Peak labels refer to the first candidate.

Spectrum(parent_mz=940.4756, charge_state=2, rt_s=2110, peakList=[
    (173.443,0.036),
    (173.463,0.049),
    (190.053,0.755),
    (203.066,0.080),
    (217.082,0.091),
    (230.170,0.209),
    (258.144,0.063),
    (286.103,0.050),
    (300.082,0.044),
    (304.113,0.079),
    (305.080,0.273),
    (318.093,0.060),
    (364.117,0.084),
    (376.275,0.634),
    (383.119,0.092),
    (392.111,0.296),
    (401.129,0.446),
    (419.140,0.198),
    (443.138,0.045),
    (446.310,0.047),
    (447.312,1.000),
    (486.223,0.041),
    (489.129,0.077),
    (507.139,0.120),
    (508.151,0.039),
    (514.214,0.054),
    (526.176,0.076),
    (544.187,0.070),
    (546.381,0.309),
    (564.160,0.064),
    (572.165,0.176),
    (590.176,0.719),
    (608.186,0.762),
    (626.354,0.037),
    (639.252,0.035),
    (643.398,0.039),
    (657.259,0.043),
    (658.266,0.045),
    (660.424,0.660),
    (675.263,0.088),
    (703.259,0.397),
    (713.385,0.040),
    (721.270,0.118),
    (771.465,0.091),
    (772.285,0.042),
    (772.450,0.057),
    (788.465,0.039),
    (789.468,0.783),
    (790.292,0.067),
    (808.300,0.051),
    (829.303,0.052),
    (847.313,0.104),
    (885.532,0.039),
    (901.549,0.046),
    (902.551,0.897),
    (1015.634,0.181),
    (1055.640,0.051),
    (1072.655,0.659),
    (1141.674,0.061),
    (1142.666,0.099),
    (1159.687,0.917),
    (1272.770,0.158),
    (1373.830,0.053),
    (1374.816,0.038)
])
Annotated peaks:
  376.275 y1
  447.312 y2
  546.381 y3
  660.424 y4
  789.468 y5
  902.551 y6
  1015.634 y7
  1072.655 y8
  1159.687 y9
  1272.770 y10
  1373.830 y11
  190.053 b1
  305.080 b2
  392.111 b3
  507.139 b4
  608.186 b5
  721.270 b6
  808.300 b7
  643.398 y4-NH3
  1141.674 y9-H2O
  1142.666 y9-NH3
  443.138 b4-CH4SO
  489.129 b4-H2O
  544.187 b5-CH4SO
  590.176 b5-H2O
  703.259 b6-H2O
  790.292 b7-H2O
  847.313 b8-H2O
  364.117 a3
  203.066 internal-DS
  217.082 internal-DT
  258.144 internal-LSG
  286.103 internal-SDT-H2O
  300.082 internal-DSD-H2O
  304.113 internal-SDT
  318.093 internal-DSD
  419.140 internal-DSDT
  230.170 whole tag
Leading candidate: [Acetyl]-M[Oxidation]DSDTLSGLLENVAK[TMT6plex] [0.99]
Mods: acetylation on the N-terminus, oxidation on M1 and a TMT 6/10/11-plex tag on K15
Theoretical neutral mass: 1878.9447 Da
Matched intensity: 86%
Backbone bonds with an ion: 14 of 14
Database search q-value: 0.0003
Neutral mass: 1878.937 Da

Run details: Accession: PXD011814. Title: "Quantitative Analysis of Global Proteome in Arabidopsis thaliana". Derived from Arabidopsis thaliana. The sample: material: seedling. Cleaved with trypsin. Run on Q Exactive, fragmented with HCD.